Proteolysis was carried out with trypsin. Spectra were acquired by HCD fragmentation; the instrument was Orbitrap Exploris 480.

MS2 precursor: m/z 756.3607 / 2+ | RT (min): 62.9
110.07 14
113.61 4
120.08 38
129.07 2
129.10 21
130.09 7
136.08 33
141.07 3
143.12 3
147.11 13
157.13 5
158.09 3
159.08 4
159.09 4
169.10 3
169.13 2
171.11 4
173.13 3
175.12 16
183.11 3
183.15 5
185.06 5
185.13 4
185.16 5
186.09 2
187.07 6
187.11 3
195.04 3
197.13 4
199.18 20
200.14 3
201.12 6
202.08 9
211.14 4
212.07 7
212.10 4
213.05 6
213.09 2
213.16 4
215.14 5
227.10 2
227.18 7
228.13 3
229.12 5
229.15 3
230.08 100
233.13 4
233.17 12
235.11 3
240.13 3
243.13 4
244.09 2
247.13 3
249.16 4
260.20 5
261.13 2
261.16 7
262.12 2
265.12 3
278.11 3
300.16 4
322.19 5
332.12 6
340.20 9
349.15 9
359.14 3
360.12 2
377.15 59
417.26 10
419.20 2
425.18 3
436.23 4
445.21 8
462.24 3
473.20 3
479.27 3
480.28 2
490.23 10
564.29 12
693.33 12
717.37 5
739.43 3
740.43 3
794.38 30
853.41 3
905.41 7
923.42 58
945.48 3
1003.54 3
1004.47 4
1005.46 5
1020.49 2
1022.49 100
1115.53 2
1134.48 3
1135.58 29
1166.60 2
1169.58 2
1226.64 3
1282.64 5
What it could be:
1. DNFIVETEQNFR (0.99)
Modified residues: none
Molecular formula: C66H98N18O23
Precursor error: +1.1 ppm
Share of listed intensity explained: 64%
Backbone bonds with an ion: 10 of 11
Precursor neutral mass: 1510.707 Da
Stretches of unproven order: D1-N2
Assigned peaks: 175.12 y1 | 322.19 y2 | 436.23 y3 | 564.29 y4 | 693.33 y5 | 794.38 y6 | 923.42 y7 | 1022.49 y8 | 1135.58 y9 | 1282.64 y10 | 230.08 b2 | 377.15 b3 | 490.23 b4 | 158.09 y1-NH3 | 419.20 y3-NH3 | 905.41 y7-H2O | 1004.47 y8-H2O | 1005.46 y8-NH3 | 212.07 b2-H2O | 213.05 b2-NH3 | 359.14 b3-H2O | 360.12 b3-NH3 | 473.20 b4-NH3 | 202.08 a2 | 349.15 a3 | 462.24 a4 | 185.16 internal-IV-CO | 201.12 internal-VE-CO | 213.16 internal-IV | 229.12 internal-VE | 233.17 internal-FI-CO | 261.16 internal-FI | 262.12 internal-NF | 120.08 immonium F